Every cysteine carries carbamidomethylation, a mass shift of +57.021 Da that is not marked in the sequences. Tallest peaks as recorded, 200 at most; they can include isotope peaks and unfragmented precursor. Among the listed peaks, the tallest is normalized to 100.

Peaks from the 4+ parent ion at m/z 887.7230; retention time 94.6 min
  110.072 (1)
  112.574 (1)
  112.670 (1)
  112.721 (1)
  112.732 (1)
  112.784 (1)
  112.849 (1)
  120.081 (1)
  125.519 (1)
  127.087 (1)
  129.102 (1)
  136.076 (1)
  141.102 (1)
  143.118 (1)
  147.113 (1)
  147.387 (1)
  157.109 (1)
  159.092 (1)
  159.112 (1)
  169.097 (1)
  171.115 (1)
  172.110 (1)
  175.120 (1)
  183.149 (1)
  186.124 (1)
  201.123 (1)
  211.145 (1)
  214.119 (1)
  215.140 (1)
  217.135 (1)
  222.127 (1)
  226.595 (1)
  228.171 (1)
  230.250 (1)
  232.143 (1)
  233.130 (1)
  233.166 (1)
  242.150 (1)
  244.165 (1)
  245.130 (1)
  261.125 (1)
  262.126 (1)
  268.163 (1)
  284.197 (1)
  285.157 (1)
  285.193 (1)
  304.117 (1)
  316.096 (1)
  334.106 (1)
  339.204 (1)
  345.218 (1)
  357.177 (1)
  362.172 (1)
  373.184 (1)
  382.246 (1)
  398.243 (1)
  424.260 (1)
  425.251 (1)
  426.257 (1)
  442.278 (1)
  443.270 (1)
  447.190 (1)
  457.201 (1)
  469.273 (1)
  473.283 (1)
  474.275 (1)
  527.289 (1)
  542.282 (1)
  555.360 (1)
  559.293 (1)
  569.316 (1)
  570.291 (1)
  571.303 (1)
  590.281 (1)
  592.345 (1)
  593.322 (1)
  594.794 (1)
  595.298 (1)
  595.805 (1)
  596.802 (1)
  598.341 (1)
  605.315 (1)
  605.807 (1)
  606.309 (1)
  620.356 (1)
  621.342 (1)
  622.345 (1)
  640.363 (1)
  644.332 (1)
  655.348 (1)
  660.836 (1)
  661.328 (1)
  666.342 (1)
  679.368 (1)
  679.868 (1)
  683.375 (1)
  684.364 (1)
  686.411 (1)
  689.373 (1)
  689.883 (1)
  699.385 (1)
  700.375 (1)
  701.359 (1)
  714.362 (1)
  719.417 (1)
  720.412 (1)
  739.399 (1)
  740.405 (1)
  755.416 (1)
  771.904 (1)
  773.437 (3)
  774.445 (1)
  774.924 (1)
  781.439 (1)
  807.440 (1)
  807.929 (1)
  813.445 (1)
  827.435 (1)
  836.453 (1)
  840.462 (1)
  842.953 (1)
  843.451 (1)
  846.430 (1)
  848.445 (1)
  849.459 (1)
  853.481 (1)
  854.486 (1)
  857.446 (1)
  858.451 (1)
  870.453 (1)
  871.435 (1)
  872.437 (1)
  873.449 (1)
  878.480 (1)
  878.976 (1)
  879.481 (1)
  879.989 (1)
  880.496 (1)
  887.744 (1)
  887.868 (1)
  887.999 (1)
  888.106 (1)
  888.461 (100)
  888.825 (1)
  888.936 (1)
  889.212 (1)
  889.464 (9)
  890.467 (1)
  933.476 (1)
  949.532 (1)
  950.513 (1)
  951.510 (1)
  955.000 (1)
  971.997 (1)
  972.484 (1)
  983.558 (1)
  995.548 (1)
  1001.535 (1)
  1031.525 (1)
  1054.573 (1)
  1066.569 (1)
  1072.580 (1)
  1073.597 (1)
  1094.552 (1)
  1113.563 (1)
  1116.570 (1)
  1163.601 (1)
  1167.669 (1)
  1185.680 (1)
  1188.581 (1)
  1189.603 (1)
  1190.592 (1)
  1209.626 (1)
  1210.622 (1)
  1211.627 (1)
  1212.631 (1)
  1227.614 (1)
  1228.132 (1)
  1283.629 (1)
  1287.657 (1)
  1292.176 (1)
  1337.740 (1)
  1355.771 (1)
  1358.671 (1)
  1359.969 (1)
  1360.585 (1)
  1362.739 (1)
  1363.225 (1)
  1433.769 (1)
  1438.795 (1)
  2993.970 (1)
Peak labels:
175.120 → y1
474.275 → y4
621.342 → y5
849.459 → y7
950.513 → y8
1113.563 → y9
1210.622 → y10
605.807 → y10^2
955.000 → y16^2
1227.614 → y21^2
214.119 → b2
285.157 → b3
457.201 → b5
570.291 → b6
683.375 → b7
740.405 → b8
853.481 → b9
157.109 → y1-H2O
933.476 → y8-NH3
596.802 → y10-H2O^2
660.836 → y11-H2O^2
661.328 → y11-NH3^2
666.342 → b7-NH3
836.453 → b9-NH3
949.532 → b10-NH3
1209.626 → b23-NH3^2
186.124 → a2
284.197 → internal-IIG
304.117 → internal-ESS
357.177 → internal-AGDI
362.172 → internal-PYT
424.260 → internal-KPTP
590.281 → internal-PYTEV
120.081 → imm F
136.076 → imm Y
606.309 → y10^2 M+1
622.345 → y5 M+1
854.486 → b9 M+1
951.510 → y8 M+1
1211.627 → y10 M+1
1212.631 → y10 M+2
Top candidate: NVAGDIIGIIQESSEIKPTPFQPYTEVFGIQ(+0.98)R, 30%
Measured neutral mass: 3546.863 Da

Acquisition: This one is from Arabidopsis thaliana. Sample conditions: strain: Col-0; genotype: wild type; treatment: 15N metabolic labelling. Enzymatic digestion was performed using trypsin. These are HCD spectra acquired on Orbitrap Exploris 240.